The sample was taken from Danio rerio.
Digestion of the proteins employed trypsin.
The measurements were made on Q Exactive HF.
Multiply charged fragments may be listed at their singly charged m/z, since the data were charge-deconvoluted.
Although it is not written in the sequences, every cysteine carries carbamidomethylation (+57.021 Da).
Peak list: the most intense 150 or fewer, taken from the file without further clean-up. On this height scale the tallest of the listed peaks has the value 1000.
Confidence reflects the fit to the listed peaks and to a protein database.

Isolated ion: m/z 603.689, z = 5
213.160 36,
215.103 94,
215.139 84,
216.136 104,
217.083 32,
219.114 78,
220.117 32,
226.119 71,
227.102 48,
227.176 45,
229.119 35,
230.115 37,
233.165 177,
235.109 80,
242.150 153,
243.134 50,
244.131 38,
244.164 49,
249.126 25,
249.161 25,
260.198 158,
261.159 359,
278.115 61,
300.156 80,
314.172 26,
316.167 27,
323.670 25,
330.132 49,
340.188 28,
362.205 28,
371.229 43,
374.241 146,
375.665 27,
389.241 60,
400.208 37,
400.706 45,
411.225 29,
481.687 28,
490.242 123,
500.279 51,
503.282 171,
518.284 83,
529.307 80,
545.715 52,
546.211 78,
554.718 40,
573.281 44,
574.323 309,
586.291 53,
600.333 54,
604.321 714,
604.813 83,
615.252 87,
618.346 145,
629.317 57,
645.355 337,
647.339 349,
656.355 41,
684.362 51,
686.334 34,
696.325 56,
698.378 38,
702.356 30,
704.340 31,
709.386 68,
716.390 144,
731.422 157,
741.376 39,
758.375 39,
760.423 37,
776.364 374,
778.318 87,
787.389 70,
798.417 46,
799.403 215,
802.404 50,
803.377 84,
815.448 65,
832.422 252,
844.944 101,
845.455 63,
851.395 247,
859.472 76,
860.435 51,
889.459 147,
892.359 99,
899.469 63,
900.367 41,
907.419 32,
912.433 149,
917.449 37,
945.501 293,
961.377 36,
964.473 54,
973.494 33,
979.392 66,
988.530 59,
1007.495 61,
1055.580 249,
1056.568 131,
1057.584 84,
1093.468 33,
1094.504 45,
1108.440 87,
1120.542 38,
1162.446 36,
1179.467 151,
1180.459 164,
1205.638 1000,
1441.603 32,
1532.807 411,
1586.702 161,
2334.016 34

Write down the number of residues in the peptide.
27 residues in total.

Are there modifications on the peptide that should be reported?
No, none to report.

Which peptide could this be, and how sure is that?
{"DAQHYYNSEAFGVDFSKPEIAAAEINK": "almost certain"}

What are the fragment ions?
{"244.13": "y2-NH3", "261.16": "y2", "314.17": "y6-H2O²⁺", "340.19": "int. PEI", "374.24": "y3", "411.23": "int. PEIA", "481.69": "b8-NH3²⁺", "503.28": "y4", "545.72": "b9-H2O²⁺", "546.21": "b9-NH3²⁺", "554.72": "b9²⁺", "574.32": "y5", "615.25": "b5", "645.36": "y6", "698.38": "y7-H2O", "709.39": "y13²⁺", "716.39": "y7", "758.38": "y14-NH3²⁺", "778.32": "b6", "844.94": "y16²⁺", "892.36": "b7", "945.50": "y18-NH3²⁺", "961.38": "b8-H2O", "979.39": "b8", "1055.58": "y10", "1093.47": "b19²⁺", "1108.44": "b9", "1162.45": "b10-NH3", "1179.47": "b10", "1532.81": "y14"}

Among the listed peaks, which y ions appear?
y2, y3, y4, y5, y6, y7, y10, y13, y14 and y16.

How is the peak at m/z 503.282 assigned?
The peak at m/z 503.282 is the ion y4, which here means the last 4 residues (EINK), charge 1+.

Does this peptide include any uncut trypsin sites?
No, none.